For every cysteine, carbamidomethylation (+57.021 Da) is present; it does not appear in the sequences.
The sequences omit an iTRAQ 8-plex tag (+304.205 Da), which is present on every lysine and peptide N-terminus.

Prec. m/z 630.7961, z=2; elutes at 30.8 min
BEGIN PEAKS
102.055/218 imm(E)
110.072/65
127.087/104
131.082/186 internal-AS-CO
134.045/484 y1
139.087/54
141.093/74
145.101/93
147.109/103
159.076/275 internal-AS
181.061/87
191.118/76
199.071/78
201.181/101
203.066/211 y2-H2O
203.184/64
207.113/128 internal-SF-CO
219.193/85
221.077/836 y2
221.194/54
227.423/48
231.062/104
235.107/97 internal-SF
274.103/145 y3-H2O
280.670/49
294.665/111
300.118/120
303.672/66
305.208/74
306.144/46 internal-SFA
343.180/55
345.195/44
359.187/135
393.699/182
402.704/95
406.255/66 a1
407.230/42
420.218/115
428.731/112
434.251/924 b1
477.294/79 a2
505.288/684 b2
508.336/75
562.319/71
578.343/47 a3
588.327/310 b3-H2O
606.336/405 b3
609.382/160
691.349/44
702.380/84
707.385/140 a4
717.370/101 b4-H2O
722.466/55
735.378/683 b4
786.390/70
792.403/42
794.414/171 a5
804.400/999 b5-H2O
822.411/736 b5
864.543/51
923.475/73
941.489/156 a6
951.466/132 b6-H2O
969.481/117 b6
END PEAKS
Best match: EATESFASD [0.99]
Modified residues: only the fixed ones
Chemical formula: C46[13C]7H81N12[15N]O22
Monoisotopic mass: 1259.5824 Da
Precursor error: -3.8 ppm
Cleavages seen: 8 of 8
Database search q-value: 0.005
Protein: Pyruvate kinase (PKM, A0A452ET82)
Protein positions: 93-101
Organism: Capra hircus
Precursor neutral mass: 1259.578 Da
Specificity: one end was not made by the enzyme

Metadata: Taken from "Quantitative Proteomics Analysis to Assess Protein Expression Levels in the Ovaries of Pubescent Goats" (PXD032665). The sample originates from Capra hircus. The sample: strain: Anhui white goat; material: ovary; itraq mix: prepubertal and pubertal ovaries. Protein digestion was performed with trypsin. Analysis was carried out on Q Exactive HF.